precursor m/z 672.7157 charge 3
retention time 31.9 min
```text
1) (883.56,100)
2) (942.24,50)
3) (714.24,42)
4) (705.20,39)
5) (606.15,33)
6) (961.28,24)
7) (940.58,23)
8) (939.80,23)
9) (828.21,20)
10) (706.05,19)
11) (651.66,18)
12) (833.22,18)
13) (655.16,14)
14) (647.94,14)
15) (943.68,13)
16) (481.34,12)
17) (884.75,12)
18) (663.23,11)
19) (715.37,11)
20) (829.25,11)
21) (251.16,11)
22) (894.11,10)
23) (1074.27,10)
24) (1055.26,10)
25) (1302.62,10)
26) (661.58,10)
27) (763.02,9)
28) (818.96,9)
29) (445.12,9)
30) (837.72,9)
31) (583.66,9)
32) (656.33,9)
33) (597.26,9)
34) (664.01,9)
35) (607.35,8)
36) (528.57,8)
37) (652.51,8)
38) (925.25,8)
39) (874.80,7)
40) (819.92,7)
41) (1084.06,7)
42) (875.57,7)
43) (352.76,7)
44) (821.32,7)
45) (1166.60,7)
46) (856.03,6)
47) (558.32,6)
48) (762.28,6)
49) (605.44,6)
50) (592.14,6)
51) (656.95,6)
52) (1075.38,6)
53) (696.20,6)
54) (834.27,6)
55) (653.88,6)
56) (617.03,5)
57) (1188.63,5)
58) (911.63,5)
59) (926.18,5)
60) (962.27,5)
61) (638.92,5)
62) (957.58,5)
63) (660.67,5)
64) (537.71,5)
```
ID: HLELLVQQLNNPGDVAKK (near certain, 99%)
PTMs: none; Theoretical neutral mass: 2015.1164 Da; Error: +4.4 ppm; Backbone bonds with an ion: 13 of 17; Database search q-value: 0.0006; Organism: Trichococcus patagoniensis; Measured neutral mass: 2015.125 Da; Order not shown by the fragments: G13-D14, V15-K18
Ion assignments:
445.12,y4
481.34,b8 2+
537.71,b9 2+
592.14,y11 2+
606.15,b5
617.03,y6
651.66,b11 2+
696.20,y7-H2O
705.20,b6
706.05,b6 iso1
714.24,y7
715.37,y7 iso1
762.28,y14 2+
818.96,y15 2+
828.21,y8
829.25,y8 iso1
833.22,b7
834.27,b7 iso1
883.56,y16 2+
925.25,y9-NH3
926.18,y9-NH3 iso1
939.80,y17 2+
942.24,y9
961.28,b8
962.27,b8 iso1
1055.26,y10
1074.27,b9
1075.38,b9 iso1
1302.62,b11

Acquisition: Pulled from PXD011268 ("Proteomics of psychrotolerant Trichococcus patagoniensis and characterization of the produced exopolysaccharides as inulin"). The sample derives from Trichococcus patagoniensis. Conditions of this sample: strain: DSM 18806T; material: cells; treatment: growth at 0 °C; extract: French press lysate, in-gel tryptic digest; fraction: gel slice d. For digestion, trypsin was used. Mass spectrometer: LTQ Orbitrap. Fragmentation method: CID. MS2 resolution: low (0.5 m/z tolerance).